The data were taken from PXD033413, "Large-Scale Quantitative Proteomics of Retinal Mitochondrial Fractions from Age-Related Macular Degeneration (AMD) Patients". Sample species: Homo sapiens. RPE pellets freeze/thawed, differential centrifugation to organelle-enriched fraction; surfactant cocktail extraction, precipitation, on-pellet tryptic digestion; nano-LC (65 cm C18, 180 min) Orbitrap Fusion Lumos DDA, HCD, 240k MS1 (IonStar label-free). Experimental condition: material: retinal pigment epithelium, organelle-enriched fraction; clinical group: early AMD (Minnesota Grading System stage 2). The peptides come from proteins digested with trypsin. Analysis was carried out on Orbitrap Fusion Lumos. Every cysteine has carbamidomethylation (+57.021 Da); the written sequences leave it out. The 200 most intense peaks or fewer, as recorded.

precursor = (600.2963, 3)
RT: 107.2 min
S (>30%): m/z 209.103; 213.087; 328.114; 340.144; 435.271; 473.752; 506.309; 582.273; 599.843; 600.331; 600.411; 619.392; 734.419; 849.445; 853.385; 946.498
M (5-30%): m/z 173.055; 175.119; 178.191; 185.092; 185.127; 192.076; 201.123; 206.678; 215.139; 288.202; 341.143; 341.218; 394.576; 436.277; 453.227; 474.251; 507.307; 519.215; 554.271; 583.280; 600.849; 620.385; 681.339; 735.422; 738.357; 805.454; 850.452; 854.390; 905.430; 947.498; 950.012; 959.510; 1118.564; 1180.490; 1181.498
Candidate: AHMLEVGDPDDLAFLR (confidence 99%)
Modifications: none; Calculated mass: 1797.8720 Da; Share of listed intensity explained: 79%; Taxon: Homo sapiens; Measured neutral mass: 1797.867 Da; Termini: one end was not made by the enzyme; Order not shown by the fragments: A1-H2
Matched peaks: y4 (506.309), b5 (582.273), y8 (946.498), int. DPD (328.114), y6 (734.419), y7 (849.445), b3 (340.144), b2 (209.103), b8 (853.385), y5 (619.392), y3 (435.271), y8^2 (473.752), int. DP (213.087), b6 (681.339), y8+i (947.498), y1 (175.119), b4 (453.227), y4+i (507.307), b8+i (854.390), y7+i (850.452), y6+i (735.422), y8^2+i (474.251), b11 (1180.490), b5+i (583.280), b7 (738.357), a5 (554.271), b3+i (341.143), b11+i (1181.498), int. DP-28 (185.092), y2 (288.202), y3+i (436.277), int. LA (185.127), int. GD (173.055)